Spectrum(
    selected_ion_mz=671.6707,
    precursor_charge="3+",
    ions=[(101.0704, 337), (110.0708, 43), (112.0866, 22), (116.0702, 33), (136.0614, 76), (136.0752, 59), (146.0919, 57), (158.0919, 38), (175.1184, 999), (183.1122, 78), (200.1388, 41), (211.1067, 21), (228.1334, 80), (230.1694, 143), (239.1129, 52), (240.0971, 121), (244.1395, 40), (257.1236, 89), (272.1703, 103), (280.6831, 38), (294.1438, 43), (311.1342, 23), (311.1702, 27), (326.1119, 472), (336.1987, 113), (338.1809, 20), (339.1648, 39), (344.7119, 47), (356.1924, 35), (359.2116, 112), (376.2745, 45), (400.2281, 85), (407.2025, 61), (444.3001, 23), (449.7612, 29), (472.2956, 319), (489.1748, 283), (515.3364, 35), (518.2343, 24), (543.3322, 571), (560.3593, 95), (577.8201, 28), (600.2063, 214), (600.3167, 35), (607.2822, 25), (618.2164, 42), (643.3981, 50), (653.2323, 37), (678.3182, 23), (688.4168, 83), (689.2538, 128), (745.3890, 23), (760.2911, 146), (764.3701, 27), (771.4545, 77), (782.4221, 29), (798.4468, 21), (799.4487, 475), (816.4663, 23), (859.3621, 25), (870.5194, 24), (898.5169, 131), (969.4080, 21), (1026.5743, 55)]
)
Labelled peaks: 175.1184 = y1 +R | 326.1119 = y2 +C[Trioxidation] | 489.1748 = y3 +Y | 618.2164 = y4 +E | 689.2538 = y5 +A | 760.2911 = y6 +A | 859.3621 = y7 +V | 359.2116 = b1 +[TMT6plex]-E | 472.2956 = b2 +L | 543.3322 = b3 +A | 799.4487 = b5 +QQ | 898.5169 = b6 +V | 1026.5743 = b7 +Q | 158.0919 = y1-17 | 600.2063 = y4-18 | 969.4080 = y8-18 | 782.4221 = b5-17 | 444.3001 = a2 | 515.3364 = a3 | 771.4545 = a5 | 870.5194 = a6 | 200.1388 = internal QV-28 | 228.1334 = internal QV | 257.1236 = internal QQ | 356.1924 = internal QQV | 101.0704 = immonium Q | 112.0866 = immonium R-17 | 136.0752 = immonium Y | 230.1694 = tag ion
Proposed peptide: [TMT6plex]-ELAQQVQQVAAEYC[Trioxidation]R
Chance of being right: 90%
Other possibilities: nothing close
Molecular formula: C81[13C]4H138N23[15N]O30S; Monoisotopic mass: 2011.9836 Da; Bonds covered: 13 of 14; Protein match: Probable ATP-dependent RNA helicase DDX5 (Ddx5, A0A8I6G4Y3); Location: 180-194; Observed mass: 2011.990 Da; Order taken from the database: none

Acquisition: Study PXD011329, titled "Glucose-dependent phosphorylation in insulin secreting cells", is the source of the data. Sampled organism(s): Rattus norvegicus. The sample: strain: INS-1E; material: cell lysate; medium: Krebs-Ringer bicarbonate HEPES buffer; extract: TiO2 phosphopeptide-enriched; multiplexed conditions: high glucose 16.7 mM and low glucose 2.5 mM at 5, 30 and 60 min. Protease for the digest: trypsin. MS/MS acquired on LTQ Orbitrap Elite.